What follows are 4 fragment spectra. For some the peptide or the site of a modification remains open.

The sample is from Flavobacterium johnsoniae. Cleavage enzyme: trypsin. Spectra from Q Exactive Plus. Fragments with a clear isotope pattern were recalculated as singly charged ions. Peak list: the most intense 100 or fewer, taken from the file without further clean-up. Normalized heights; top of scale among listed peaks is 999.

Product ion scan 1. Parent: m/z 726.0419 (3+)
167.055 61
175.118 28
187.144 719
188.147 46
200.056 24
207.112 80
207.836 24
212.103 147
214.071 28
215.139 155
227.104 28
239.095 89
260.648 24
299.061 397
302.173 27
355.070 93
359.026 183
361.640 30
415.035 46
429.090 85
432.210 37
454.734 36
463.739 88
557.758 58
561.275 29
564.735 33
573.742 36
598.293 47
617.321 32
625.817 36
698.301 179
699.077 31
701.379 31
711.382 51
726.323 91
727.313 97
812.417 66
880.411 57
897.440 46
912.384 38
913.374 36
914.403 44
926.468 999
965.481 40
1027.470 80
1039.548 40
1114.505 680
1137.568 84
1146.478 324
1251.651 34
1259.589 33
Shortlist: {"RPTGE(cam)LTNPNLPESINNPR": "20%", "(cam)-RPTGELTNPNLPESINNPR": "15%", "something unlisted": "65%"}
Interpreted peaks, assuming the first: 175.118: y1, 1039.548: y9, 598.293: b5, 711.382: b6, 812.417: b7, 926.468: b8, 463.739: b8^2, 1137.568: b10, 625.817: b11^2, 454.734: b8-H2O^2, 617.321: b11-NH3^2

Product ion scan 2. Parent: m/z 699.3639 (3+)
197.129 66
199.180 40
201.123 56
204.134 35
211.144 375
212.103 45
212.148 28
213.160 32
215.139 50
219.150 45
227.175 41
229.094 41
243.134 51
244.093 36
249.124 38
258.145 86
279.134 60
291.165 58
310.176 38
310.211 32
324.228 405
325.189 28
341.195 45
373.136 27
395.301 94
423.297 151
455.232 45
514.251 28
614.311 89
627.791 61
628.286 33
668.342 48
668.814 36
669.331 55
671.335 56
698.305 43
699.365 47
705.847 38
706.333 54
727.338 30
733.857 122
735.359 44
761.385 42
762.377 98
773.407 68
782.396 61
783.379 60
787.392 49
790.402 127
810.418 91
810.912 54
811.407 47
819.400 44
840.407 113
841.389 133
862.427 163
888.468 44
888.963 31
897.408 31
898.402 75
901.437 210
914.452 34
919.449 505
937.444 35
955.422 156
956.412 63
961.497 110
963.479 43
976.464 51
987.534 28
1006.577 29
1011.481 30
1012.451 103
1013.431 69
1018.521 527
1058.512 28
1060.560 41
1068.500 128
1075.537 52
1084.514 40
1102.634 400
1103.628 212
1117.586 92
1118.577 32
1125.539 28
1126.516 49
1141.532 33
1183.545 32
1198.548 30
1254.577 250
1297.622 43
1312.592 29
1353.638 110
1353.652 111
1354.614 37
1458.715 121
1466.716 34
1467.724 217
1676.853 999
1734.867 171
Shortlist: {"SNGIKNFAFGVNKE(cam)SADLK": "20%", "SNGIKNFAFGVNK(cam)ESADLK": "5%", "something unlisted": "75%"}
Interpreted peaks, assuming the first: 961.497: y8, 1060.560: y9, 1117.586: y10, 668.342: y12^2, 761.385: b7, 782.396: b14^2, 258.145: y5-H2O^2, 790.402: y14-NH3^2, 1018.521: b10-H2O, 773.407: b14-H2O^2, 699.365: p^3

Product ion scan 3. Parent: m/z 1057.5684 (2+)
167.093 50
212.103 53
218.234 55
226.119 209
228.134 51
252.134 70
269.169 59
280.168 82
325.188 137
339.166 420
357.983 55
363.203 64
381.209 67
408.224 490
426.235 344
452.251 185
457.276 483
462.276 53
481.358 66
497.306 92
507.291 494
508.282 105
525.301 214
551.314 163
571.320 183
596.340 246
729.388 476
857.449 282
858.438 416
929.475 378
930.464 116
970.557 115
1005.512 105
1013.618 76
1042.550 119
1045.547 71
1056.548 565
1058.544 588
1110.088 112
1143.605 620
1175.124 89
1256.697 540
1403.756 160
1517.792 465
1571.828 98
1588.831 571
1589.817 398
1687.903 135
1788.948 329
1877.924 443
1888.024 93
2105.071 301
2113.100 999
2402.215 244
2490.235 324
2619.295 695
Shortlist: {"LAVTWWTNIRFEKSFSK selected as M+1": "45%", "something unlisted": "55%"}
Interpreted peaks: 381.209: y3, 596.340: y5, 571.320: b5, 858.438: b7, 1517.792: b12, 363.203: y3-H2O, 2113.100: p

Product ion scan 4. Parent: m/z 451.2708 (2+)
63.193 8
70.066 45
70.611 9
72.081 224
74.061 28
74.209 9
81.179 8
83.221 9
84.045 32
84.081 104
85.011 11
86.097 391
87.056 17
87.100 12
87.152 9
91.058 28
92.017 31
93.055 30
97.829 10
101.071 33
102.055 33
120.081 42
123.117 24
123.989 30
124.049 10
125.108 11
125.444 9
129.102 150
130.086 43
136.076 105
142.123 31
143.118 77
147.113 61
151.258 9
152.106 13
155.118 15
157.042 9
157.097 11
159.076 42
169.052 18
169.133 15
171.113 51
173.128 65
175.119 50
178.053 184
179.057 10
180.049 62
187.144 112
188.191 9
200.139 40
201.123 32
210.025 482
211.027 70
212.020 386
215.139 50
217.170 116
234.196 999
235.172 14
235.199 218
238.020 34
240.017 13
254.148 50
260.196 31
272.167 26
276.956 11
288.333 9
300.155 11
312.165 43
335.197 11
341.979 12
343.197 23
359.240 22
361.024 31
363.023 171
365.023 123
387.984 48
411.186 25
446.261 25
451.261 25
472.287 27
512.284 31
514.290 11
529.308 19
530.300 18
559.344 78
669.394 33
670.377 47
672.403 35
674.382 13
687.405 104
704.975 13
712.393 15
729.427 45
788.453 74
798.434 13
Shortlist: {"LTQLE(cam)LK": "75%", "something unlisted": "25%"}
Interpreted peaks: 147.113: y1, 260.196: y2, 446.261: y3, 559.344: y4, 687.405: y5, 788.453: y6, 215.139: b2, 343.197: b3, 129.102: y1-H2O, 130.086: y1-NH3, 669.394: y5-H2O, 670.377: y5-NH3, 335.197: y5-H2O^2, 187.144: a2, 74.061: imm(T), 84.045: imm(Q-NH3), 84.081: imm(K-NH3), 86.097: imm(L/I), 101.071: imm(Q), 87.100: imm(L/I) 13C